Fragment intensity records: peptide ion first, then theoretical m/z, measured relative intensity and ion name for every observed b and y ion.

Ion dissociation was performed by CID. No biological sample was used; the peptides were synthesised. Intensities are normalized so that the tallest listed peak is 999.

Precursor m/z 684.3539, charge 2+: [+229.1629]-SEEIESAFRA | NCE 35
317.202 <111> b1+
446.245 <444> b2+
526.256 <222> y9++
551.294 <999> y5+
575.287 <888> b3+
639.830 <777> b9++
688.371 <222> b4+
793.420 <444> y7+
817.414 <999> b5+
904.446 <333> b6+
922.463 <333> y8+
975.483 <444> b7+
1051.505 <222> y9+
1122.552 <222> b8+

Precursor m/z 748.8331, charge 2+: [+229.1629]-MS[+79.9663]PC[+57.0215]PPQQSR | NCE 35
262.151 <10> y2+
361.211 <60> b1+
390.210 <20> y3+
485.232 <10> y8++
518.268 <10> y4+
528.209 <160> b2+
568.731 <10> y9++
615.321 <50> y5+
625.262 <20> b3+
712.374 <480> y6+
785.292 <130> b4+
872.404 <20> y7+
882.345 <20> b5+
969.457 <999> y8+
1107.457 <20> b7+
1136.455 <20> y9+
1235.515 <10> b8+
1322.547 <20> b9+

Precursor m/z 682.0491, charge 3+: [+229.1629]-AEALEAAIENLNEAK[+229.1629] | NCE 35
376.276 <914> y1+
430.250 <21> b2+
447.313 <999> y2+
459.266 <64> y6++
501.287 <64> b3+
523.788 <43> y7++
576.355 <361> y3+
580.330 <43> y8++
614.371 <85> b4+
615.848 <43> y9++
651.367 <43> y10++
690.398 <680> y4+
743.414 <234> b5+
803.482 <128> y5+
814.451 <276> b6+
885.488 <723> b7+
917.525 <191> y6+
998.572 <404> b8+
1046.568 <85> y7+
1127.615 <149> b9+
1241.657 <64> b10+
1354.742 <85> b11+

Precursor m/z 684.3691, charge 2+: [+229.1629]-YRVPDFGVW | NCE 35
205.097 <30> y1+
304.166 <40> y2+
373.232 <20> b4++
393.234 <20> b1+
430.745 <999> b5++
488.256 <40> y8++
504.279 <80> b6++
508.255 <30> y4+
532.790 <380> b7++
549.335 <80> b2+
582.324 <929> b8++
648.403 <80> b3+
720.335 <60> y6+
819.404 <20> y7+
860.483 <180> b5+
975.505 <30> y8+
1007.551 <40> b6+
1064.573 <190> b7+
1163.641 <310> b8+

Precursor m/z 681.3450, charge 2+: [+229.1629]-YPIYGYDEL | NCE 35
261.145 <35> y2+
376.171 <282> y3+
393.234 <188> b1+
490.286 <12> b2+
539.235 <47> y4+
596.256 <176> y5+
603.370 <999> b3+
759.320 <588> y6+
766.434 <447> b4+
823.455 <270> b5+
872.404 <12> y7+
969.456 <259> y8+
986.518 <564> b6+
1101.545 <212> b7+
1230.588 <82> b8+

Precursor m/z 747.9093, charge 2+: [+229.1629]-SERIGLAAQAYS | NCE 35
269.113 <10> y2+
317.202 <20> b1+
443.271 <30> b6++
446.245 <40> b2+
478.790 <50> b7++
514.309 <80> b8++
578.338 <999> b9++
602.346 <40> b3+
613.856 <769> b10++
695.388 <999> b11++
715.430 <30> b4+
723.367 <10> y7+
772.451 <20> b5+
885.536 <50> b6+
956.573 <70> b7+
1027.610 <100> b8+
1049.574 <60> y10+
1155.668 <70> b9+
1178.616 <20> y11+
1226.705 <90> b10+

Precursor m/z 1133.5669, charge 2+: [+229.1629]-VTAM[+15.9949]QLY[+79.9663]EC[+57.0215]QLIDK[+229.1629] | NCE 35
329.239 <90> b1+
376.276 <999> y1+
430.286 <150> b2+
491.303 <490> y2+
501.323 <320> b3+
604.387 <300> y3+
648.359 <130> b4+
689.320 <10> y8++
717.471 <250> y4+
776.417 <220> b5+
809.891 <30> y10++
845.529 <180> y5+
889.501 <330> b6+
918.927 <30> y12++
969.451 <70> y13++
1005.560 <430> y6+
1134.603 <20> y7+
1261.574 <220> b8+
1377.632 <320> y8+
1421.604 <90> b9+
1490.716 <280> y9+
1549.663 <140> b10+
1618.775 <40> y10+
1662.747 <160> b11+
1765.810 <110> y11+
1775.831 <340> b12+
1836.847 <130> y12+
1890.858 <669> b13+
1937.895 <180> y13+

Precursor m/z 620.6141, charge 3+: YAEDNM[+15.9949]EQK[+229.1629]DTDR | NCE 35
175.119 <26> y1+
235.108 <115> b2+
290.146 <26> y2+
364.150 <51> b3+
391.194 <102> y3+
432.243 <102> y5++
479.177 <51> b4+
496.272 <128> y6++
506.221 <115> y4+
560.793 <205> y7++
593.220 <346> b5+
634.311 <90> y8++
677.811 <13> b9++
691.333 <230> y9++
735.324 <90> b10++
740.256 <26> b6+
748.846 <448> y10++
785.848 <13> b11++
813.367 <999> y11++
843.362 <102> b12++
848.886 <179> y12++
869.298 <26> b7+
997.357 <26> b8+

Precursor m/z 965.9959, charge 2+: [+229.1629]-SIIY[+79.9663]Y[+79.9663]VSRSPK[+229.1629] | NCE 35
317.202 <80> b1+
376.276 <400> y1+
402.250 <80> y5++
430.286 <260> b2+
473.328 <999> y2+
543.370 <250> b3+
560.361 <350> y3+
686.319 <20> b8++
716.462 <250> y4+
729.835 <70> b9++
751.356 <30> y9++
778.362 <200> b10++
786.400 <120> b4+
803.494 <190> y5+
807.898 <80> y10++
902.562 <480> y6+
1029.430 <80> b5+
1128.498 <140> b6+
1145.592 <80> y7+
1215.530 <60> b7+
1371.631 <300> b8+
1388.621 <120> y8+
1458.663 <250> b9+
1501.705 <100> y9+
1555.716 <160> b10+
1614.790 <30> y10+

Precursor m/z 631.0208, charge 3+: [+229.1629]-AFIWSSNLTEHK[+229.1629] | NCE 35
257.171 <300> y2++
301.207 <40> b1+
321.692 <60> y3++
372.216 <180> y4++
376.276 <669> y1+
428.758 <100> y5++
448.276 <130> b2+
485.780 <100> y6++
513.335 <999> y2+
529.296 <70> y7++
561.360 <500> b3+
572.812 <50> y8++
642.377 <370> y3+
665.851 <70> y9++
722.393 <40> y10++
743.425 <719> y4+
747.439 <410> b4+
758.393 <230> b11++
795.927 <90> y11++
834.471 <220> b5+
856.509 <90> y5+
921.503 <150> b6+
970.552 <40> y6+
1035.546 <340> b7+
1057.584 <20> y7+
1144.616 <20> y8+
1148.630 <130> b8+
1249.678 <60> b9+
1330.695 <10> y9+
1378.720 <100> b10+

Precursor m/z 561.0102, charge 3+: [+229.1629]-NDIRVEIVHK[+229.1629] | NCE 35
257.171 <20> y2++
344.213 <20> b1+
364.716 <20> b4++
376.276 <100> y1+
459.240 <709> b2+
477.303 <10> y6++
478.772 <50> b6++
513.335 <60> y2+
535.314 <30> b7++
572.324 <10> b3+
584.848 <40> b8++
611.895 <999> y8++
612.403 <929> y3+
653.377 <80> b9++
669.409 <10> y9++
725.487 <40> y4+
953.598 <20> y6+

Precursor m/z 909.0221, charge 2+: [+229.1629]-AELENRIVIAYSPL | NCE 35
301.207 <61> b1+
430.250 <122> b2+
528.306 <82> b7++
543.334 <102> b3+
573.338 <102> y10++
577.840 <184> b8++
634.382 <306> b9++
663.371 <61> y6+
669.901 <61> b10++
672.377 <265> b4+
694.401 <82> y12++
751.432 <306> b11++
758.922 <999> y13++
762.440 <61> y7+
786.419 <102> b5+
794.948 <102> b12++
843.475 <163> b13++
875.524 <163> y8+
942.521 <82> b6+
1031.625 <61> y9+
1055.605 <41> b7+
1145.668 <184> y10+
1154.673 <204> b8+
1267.757 <184> b9+
1274.710 <61> y11+
1338.794 <20> b10+
1387.794 <82> y12+
1501.858 <20> b11+
1516.837 <122> y13+
1588.890 <41> b12+

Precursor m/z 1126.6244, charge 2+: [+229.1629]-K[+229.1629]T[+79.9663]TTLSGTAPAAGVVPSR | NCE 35
359.204 <70> y3+
458.272 <70> y4+
462.767 <10> y10++
513.291 <30> y11++
541.801 <30> y12++
557.341 <50> y5+
585.317 <30> y13++
587.428 <160> b1+
614.362 <50> y6+
641.859 <50> y14++
685.399 <80> y7+
692.383 <10> y15++
742.907 <50> y16++
748.910 <90> b10++
756.436 <30> y8+
768.442 <50> b2+
784.428 <80> b11++
819.947 <40> b12++
833.414 <40> y17++
848.458 <50> b13++
853.489 <360> y9+
869.490 <20> b3+
897.992 <90> b14++
924.526 <180> y10+
947.526 <110> b15++
970.537 <70> b4+
996.053 <180> b16++
1025.574 <110> y11+
1039.569 <80> b17++
1082.595 <999> y12+
1083.622 <360> b5+
1169.627 <170> y13+
1170.654 <150> b6+
1227.675 <20> b7+
1282.711 <110> y14+
1328.723 <30> b8+
1383.759 <90> y15+
1399.760 <70> b9+
1484.807 <260> y16+
1496.813 <10> b10+
1567.850 <150> b11+
1665.821 <20> y17+
1695.908 <20> b13+
1794.977 <20> b14+
1894.045 <70> b15+